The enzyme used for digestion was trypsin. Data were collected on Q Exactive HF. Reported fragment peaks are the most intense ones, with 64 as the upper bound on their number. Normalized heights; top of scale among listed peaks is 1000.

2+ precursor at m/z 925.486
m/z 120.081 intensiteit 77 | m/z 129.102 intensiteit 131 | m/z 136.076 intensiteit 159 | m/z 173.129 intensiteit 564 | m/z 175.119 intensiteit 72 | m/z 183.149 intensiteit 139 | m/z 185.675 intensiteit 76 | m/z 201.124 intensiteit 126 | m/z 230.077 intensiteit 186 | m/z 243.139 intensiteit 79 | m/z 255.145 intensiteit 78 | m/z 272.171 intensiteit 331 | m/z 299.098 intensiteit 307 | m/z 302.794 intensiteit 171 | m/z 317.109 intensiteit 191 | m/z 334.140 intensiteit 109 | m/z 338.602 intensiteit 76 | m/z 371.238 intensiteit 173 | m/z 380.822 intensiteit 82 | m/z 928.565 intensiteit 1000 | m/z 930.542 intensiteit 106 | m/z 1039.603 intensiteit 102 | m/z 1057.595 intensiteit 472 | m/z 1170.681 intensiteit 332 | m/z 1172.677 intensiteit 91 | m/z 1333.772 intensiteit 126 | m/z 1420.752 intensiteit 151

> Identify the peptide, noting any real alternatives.
TVNDSYIEPISFIVPR
Confidence in the match: very high

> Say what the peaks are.
120.081 F immonium | 136.076 Y immonium | 173.129 a2 | 175.119 y1 | 201.124 b2 | 230.077 int ND | 255.145 y2-NH3 | 272.171 y2 | 299.098 int NDS-H2O | 317.109 int NDS | 371.238 y3 | 928.565 y8 | 1039.603 y9-H2O | 1057.595 y9 | 1170.681 y10 | 1333.772 y11

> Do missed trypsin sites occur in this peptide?
There are none.

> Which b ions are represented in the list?
b2.